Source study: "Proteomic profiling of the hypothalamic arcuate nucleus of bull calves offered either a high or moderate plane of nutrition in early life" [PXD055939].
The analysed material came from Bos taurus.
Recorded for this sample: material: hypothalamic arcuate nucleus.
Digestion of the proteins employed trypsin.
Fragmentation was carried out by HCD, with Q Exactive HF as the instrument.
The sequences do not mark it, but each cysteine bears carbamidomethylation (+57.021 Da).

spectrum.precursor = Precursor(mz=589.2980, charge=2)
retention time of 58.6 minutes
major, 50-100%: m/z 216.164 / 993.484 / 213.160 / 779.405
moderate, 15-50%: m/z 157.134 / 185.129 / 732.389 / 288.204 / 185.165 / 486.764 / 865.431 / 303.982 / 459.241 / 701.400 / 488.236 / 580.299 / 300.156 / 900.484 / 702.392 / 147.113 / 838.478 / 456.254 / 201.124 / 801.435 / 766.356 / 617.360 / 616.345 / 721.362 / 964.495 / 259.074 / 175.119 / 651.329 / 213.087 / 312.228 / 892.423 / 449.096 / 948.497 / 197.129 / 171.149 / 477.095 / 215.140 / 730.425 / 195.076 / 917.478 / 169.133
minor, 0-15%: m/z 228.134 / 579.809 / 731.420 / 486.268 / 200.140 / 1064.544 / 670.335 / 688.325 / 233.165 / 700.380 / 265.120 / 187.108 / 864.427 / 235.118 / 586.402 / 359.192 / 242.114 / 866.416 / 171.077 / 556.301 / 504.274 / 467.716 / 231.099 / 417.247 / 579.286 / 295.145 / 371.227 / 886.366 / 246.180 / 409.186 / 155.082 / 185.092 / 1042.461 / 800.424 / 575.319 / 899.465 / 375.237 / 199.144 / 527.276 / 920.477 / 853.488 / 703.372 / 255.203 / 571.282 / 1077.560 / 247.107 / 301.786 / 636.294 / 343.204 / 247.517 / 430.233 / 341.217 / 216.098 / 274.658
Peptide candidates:
  ALTCDLESLR (0.99)
Modified residues: only the fixed ones | Molecular formula: C48H84N14O18S | Calculated mass: 1176.5809 Da | Precursor error: +0.5 ppm | Explained intensity: 21% | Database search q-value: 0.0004 | Specificity: one end was not made by the enzyme | Order not shown by the fragments: A1-L2
Peak identities:
- a2, 157.13
- y1, 175.12
- b2, 185.13
- y2, 288.20
- y3, 375.24
- y4-H2O, 486.27
- y8-H2O²⁺, 488.24
- y4, 504.27
- precursor-H2O²⁺, 580.30
- y5, 617.36
- y6, 732.39
- y7, 892.42
- y8, 993.48